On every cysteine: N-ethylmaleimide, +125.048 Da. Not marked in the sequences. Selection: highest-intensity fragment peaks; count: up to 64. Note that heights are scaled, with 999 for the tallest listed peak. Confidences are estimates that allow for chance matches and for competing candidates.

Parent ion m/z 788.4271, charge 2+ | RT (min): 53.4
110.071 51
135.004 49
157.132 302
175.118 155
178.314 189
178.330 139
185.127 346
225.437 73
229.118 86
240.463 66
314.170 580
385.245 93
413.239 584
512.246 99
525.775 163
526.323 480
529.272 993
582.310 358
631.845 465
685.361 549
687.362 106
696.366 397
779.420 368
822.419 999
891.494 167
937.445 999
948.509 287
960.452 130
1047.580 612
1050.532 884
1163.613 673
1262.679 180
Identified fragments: immonium H = 110.071, a2 = 157.132, y1 = 175.118, b2 = 185.127, internal-EV = 229.118, b3 = 314.170, a4 = 385.245, b4 = 413.239, y4-NH3 = 512.246, y9++ = 525.775, b5 = 526.323, y4 = 529.272, y10++ = 582.310, y11++ = 631.845, y6 = 685.361, y12-H2O++ = 687.362, y12++ = 696.366, precursor-H2O++ = 779.420, y7 = 822.419, b8 = 891.494, y8 = 937.445, b9 = 948.509, b10 = 1047.580, y9 = 1050.532, y10 = 1163.613, y11 = 1262.679
Putative IDs:
- AIEVLIDHGVPQER | 99%
Matched intensity: 94%

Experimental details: The study covers Yarrowia lipolytica and Rhodotorula toruloides. Recorded for this sample: strain: IFO0880; material: cells; method: label-free data-dependent acquisition, Orbitrap Fusion Lumos. Proteolysis: trypsin. Ion dissociation was performed by HCD.